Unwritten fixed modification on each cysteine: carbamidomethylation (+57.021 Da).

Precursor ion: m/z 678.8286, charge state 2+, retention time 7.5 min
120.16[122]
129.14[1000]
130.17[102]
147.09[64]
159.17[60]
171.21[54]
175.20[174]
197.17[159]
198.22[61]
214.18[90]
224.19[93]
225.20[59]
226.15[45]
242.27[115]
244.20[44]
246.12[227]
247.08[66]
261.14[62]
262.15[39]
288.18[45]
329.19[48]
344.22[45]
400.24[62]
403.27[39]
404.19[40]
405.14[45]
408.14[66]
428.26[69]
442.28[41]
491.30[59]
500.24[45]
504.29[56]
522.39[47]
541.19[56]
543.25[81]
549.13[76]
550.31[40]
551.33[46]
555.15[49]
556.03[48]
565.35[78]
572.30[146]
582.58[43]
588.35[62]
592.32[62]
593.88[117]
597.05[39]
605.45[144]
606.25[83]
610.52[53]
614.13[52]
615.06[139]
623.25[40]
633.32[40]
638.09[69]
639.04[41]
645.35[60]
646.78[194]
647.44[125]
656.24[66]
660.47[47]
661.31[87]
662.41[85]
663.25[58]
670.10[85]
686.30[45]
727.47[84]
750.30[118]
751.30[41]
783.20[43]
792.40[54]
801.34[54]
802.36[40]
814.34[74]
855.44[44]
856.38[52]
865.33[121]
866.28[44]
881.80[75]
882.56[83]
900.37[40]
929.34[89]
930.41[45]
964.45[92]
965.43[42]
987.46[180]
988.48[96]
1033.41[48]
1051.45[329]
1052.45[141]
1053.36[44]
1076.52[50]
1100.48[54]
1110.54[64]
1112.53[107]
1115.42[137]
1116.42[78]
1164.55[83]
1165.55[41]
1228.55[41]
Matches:
#1 KISVDSATM(ox)M(ox)NK (prob. 99%)
Modifications: oxidation on M9 and oxidation on M10 | Molecular formula: C54H97N15O21S2 | Monoisotopic mass: 1355.6425 Da | Explained intensity: 31% | Precursor neutral mass: 1355.643 Da
Peak annotations: 129.14: y(1)-H2O, 615.06: y(11)++, 1115.42: y(10), 242.27: b(2), 224.19: b(2)-H2O, 214.18: a(2), 929.34: y(8), 670.10: p-H2O++, 727.47: y(6), 543.25: b(5), 1116.42: y(10) iso1, 814.34: y(7), 428.26: b(4), 408.14: y(3), 656.24: y(5), 147.09: y(1), 261.14: y(2), 400.24: a(4), 555.15: y(4), 329.19: b(3), 930.41: y(8) iso1, 244.20: y(2)-NH3, 1228.55: y(11)

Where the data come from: The origin of the sample is Escherichia coli. enzyme=trypsin. The fragmentation method was HCD, and the measurements were made on Orbitrap Fusion Lumos. The fragment scans are low resolution (about ±0.5 m/z).